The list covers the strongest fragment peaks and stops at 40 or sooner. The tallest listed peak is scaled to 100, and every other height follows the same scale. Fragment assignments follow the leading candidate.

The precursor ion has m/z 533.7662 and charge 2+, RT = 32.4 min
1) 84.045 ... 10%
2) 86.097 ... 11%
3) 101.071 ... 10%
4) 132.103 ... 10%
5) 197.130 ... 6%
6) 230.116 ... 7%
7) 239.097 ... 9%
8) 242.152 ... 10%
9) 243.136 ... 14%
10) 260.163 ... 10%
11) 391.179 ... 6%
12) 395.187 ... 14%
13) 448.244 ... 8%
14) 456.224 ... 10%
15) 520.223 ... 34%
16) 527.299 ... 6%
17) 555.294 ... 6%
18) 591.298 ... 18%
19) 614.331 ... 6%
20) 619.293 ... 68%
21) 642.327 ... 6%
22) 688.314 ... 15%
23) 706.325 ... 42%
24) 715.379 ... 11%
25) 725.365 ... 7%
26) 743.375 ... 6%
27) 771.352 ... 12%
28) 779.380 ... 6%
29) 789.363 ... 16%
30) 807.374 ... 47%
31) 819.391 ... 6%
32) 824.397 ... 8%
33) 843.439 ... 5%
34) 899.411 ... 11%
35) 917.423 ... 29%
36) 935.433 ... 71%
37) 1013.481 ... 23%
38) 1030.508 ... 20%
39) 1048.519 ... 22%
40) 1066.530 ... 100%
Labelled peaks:
132.103	y1
260.163	y2
448.244	y4
391.179	b3
520.223	b4
619.293	b5
706.325	b6
807.374	b7
935.433	b8
242.152	y2-H2O
243.136	y2-NH3
456.224	b4-CH4SO
555.294	b5-CH4SO
642.327	b6-CH4SO
688.314	b6-H2O
743.375	b7-CH4SO
789.363	b7-H2O
395.187	b7-H2O²⁺
917.423	b8-H2O
591.298	a5
779.380	a7
1066.530	p
230.116	internal TQ
84.045	E-H2O immonium
86.097	L/I immonium
101.071	Q immonium
Match: RSM[Oxidation]EVSTQL 0.99
Elemental formula: C42H75N13O17S
Calculated mass: 1065.5125 Da
Mass error: +5.0 ppm
Intensity explained: 80%
Backbone bonds with an ion: 6 of 8
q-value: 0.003
Source protein: Structural maintenance of chromosomes protein 3 (SMC3, Q9UQE7)
Location: 634-642
Taxon: Homo sapiens
Observed mass: 1065.518 Da
Order not shown by the fragments: R1-M3

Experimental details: The specimen is from Homo sapiens. Recorded for this sample: run type: fraction series; strain: SK-N-MC expressing HLA-A*02:01; material: cells; health: Ewing sarcoma; treatment: untreated; extract: HLA class I peptides (bb7.2 immunoprecipitation); fraction: 5. The experiment did not involve protease digestion of the sample. Spectrometer: Orbitrap Fusion.